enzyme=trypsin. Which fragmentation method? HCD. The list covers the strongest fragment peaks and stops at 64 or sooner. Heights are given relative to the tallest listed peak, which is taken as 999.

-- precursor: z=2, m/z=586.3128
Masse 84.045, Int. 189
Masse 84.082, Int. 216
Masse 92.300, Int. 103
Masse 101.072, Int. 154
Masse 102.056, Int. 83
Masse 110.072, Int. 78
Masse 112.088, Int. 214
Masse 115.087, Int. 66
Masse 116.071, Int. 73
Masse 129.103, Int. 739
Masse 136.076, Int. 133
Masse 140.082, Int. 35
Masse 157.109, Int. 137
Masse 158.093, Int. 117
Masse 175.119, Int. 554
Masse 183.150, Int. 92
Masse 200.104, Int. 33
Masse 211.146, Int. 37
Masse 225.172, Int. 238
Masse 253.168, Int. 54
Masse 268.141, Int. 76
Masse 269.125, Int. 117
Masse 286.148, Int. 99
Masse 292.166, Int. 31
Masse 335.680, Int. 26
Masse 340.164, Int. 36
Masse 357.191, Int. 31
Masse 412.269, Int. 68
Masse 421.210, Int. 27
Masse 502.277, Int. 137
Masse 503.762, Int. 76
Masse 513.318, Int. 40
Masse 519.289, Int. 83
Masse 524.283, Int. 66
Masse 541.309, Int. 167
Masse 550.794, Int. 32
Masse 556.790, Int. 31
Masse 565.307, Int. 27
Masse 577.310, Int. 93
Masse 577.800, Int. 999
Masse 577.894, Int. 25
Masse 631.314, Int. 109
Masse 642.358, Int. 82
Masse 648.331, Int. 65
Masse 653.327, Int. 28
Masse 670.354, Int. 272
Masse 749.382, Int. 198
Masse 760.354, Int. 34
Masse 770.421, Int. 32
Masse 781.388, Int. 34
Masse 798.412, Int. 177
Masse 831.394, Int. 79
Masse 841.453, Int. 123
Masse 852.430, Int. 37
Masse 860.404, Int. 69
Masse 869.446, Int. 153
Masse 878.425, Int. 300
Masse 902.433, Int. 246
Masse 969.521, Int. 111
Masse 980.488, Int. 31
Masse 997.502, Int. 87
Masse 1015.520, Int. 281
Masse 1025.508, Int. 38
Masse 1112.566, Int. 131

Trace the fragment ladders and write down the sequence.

The neutral mass is 1170.611 Da for the 2+ precursor at m/z 586.3128.

y series read C-terminus first; origin at water plus a proton (19.018):
y1 175.119: +156.101 = R
y(n) 502.277: +327.158 = an open gap
y(n) 631.314: +129.037 = E
y(n) 760.354: +129.040 = E
y(n) 831.394: +71.040 = A
y(n) 902.433: +71.039 = A
y(n) 1015.520: +113.087 = L/I
Difference between MH+ and the last y ion: 156.10 = R

For the b series, read from the N-terminus and start from a proton (1.007):
b(n) 412.269: +411.262 = an open gap
b(n) 541.309: +129.040 = E
b(n) 670.354: +129.045 = E
b(n) 798.412: +128.058 = Q
b(n) 869.446: +71.034 = A
b(n) 997.502: +128.056 = Q
Taking water and the last b ion from MH+ leaves 156.11 = R

Peptide match RLAAEEQAQR; calc. mass 1170.611 Da. The steps do not tell L from I, so the letters chosen there are not shown by the ladders.

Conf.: 99%
Fragment annotation: E-H2O immonium at 84.045; Q immonium at 101.072; E immonium at 102.056; R-NH3 immonium at 112.088; y1-H2O at 157.109; y1-NH3 at 158.093; y1 at 175.119; int. QA at 200.104; b2-NH3 at 253.168; y2-NH3 at 286.148; b6++ at 335.680; y3-NH3 at 357.191; b4 at 412.269; y4 at 502.277; a5 at 513.318; b5-NH3 at 524.283; b5 at 541.309; p-H2O++ at 577.310; p-NH3++ at 577.800; y5 at 631.314; a6 at 642.358; b6-NH3 at 653.327; b6 at 670.354; y6 at 760.354; a7 at 770.421; b7-NH3 at 781.388; b7 at 798.412; y7 at 831.394; a8 at 841.453; b8-NH3 at 852.430; b8 at 869.446; y8 at 902.433; b9-NH3 at 980.488; b9 at 997.502; y9 at 1015.520